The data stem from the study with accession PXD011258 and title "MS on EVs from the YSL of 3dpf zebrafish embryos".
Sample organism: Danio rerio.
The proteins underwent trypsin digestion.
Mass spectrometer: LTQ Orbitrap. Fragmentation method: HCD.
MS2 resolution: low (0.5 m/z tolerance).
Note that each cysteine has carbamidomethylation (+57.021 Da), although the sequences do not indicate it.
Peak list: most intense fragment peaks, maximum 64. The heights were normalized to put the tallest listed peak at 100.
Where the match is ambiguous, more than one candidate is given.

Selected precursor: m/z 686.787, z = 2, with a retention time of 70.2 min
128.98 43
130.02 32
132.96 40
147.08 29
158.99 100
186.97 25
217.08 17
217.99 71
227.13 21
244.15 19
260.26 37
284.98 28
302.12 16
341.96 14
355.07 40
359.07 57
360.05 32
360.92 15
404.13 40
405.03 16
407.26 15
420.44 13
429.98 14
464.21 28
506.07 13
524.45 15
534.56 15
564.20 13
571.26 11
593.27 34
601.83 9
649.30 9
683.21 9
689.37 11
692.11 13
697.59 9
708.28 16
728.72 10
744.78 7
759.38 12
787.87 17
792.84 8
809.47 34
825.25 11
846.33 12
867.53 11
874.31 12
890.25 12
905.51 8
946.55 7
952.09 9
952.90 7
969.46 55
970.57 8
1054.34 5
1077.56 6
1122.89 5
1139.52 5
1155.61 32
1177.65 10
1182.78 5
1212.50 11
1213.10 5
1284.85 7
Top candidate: CGWCTDEGFLK - 0.99
Modified residues: only the fixed ones; Monoisotopic mass: 1371.5588 Da; Intensity explained: 51%; Protein's organism: Danio rerio; Residues whose order the peaks leave open: none
Matched peaks: 128.98 y1-H2O+, 132.96 a1+, 147.08 y1+, 158.99 imm(W), 217.99 b2+, 260.26 y2+, 355.07 y6++, 404.13 b3+, 407.26 y3+, 464.21 y4+, 564.20 b4+, 593.27 y5+, 708.28 y6+, 809.47 y7+, 969.46 y8+, 970.57 y8+ isotope, 1155.61 y9+, 1212.50 y10+